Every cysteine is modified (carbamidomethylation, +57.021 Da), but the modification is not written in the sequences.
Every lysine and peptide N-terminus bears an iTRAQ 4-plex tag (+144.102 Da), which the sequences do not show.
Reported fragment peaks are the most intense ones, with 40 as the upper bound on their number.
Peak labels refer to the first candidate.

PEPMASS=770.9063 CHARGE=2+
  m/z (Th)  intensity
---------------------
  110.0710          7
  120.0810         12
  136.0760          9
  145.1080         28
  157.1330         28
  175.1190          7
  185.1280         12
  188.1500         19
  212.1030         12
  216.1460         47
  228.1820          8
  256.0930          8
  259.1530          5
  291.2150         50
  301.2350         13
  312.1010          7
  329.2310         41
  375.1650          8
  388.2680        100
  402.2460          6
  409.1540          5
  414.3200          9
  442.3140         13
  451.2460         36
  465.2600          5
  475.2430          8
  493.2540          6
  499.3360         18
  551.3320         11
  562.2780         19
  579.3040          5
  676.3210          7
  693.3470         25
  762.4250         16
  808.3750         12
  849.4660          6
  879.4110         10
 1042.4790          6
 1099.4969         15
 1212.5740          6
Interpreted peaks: {"y1": 291.2150, "b1": 216.1460, "b2": 329.2310, "y2": 451.2460, "tag ion": 145.1080, "y4": 693.3470, "a1": 188.1500, "y3-NH3": 562.2780, "b4": 499.3360, "y8": 1099.4969, "b3": 442.3140, "a2": 301.2350, "y5": 808.3750, "y6": 879.4110, "immonium Y": 136.0760, "a3": 414.3200, "y4-NH3": 676.3210, "y9": 1212.5740, "y7": 1042.4790, "y3": 579.3040}
Suggested sequence: ALLGYADNQCK (prob. 0.99)
Modifications: only the fixed ones; Elemental formula: C61[13C]6H109N17[15N]2O20S; Calculated mass: 1539.7959 Da; Mass error: +1.4 ppm; Intensity explained: 58%; Protein: Glyoxalase domain-containing protein 4 (Glod4, Q9CPV4); Observed mass: 1539.798 Da; Residues the ladder does not order: none

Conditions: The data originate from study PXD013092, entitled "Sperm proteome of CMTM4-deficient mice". Origin (species): Mus musculus. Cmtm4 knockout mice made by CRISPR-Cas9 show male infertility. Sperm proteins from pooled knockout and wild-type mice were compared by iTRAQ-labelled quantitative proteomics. Sample details: material: sperm; itraq mix: Cmtm4 knockout and wild type. Enzymatic digestion was performed using trypsin. Mass spectrometer: Q Exactive.